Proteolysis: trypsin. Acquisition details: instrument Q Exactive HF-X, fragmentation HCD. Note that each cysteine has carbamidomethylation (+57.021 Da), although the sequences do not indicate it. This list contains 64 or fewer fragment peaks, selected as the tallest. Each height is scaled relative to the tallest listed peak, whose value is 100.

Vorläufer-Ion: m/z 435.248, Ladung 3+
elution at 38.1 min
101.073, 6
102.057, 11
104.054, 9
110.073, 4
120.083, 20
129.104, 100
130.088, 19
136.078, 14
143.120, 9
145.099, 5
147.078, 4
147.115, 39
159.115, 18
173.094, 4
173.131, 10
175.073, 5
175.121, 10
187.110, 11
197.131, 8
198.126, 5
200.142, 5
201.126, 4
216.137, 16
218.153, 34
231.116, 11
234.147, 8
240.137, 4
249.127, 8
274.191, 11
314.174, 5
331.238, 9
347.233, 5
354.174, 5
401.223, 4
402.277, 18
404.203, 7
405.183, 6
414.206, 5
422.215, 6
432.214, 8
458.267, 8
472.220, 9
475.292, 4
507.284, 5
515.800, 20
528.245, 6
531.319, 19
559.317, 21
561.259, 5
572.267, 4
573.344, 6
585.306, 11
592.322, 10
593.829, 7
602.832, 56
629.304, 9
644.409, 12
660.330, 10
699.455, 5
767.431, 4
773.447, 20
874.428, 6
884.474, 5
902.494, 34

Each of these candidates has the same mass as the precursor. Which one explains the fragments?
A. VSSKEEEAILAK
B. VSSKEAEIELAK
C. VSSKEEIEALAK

C (VSSKEEIEALAK). Match counts for b and y ions: 11 for A, 9 for B and 13 for C.

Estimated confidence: 99%
Peaks accounted for: y1 +K at 147.12 | y2 +A at 218.15 | y3 +L at 331.24 | y4 +A at 402.28 | y5 +E at 531.32 | y6 +I at 644.41 | y7 +E at 773.45 | y8 +E at 902.49 | y9++ +K at 515.80 | y10++ +S at 559.32 | y11++ +S at 602.83 | b2 +VS at 187.11 | b6 at 660.33 | y1-H2O at 129.10 | y1-NH3 at 130.09 | y2-H2O at 200.14 | y2-NH3 at 201.13 | y9-NH3++ at 507.28 | y11-H2O++ at 593.83 | a2 at 159.12 | internal SS-CO at 147.08 | internal SS at 175.07 | internal SK-H2O at 198.13 | internal SK at 216.14 | internal IEA at 314.17 | internal SSKE at 432.21 | imm E at 102.06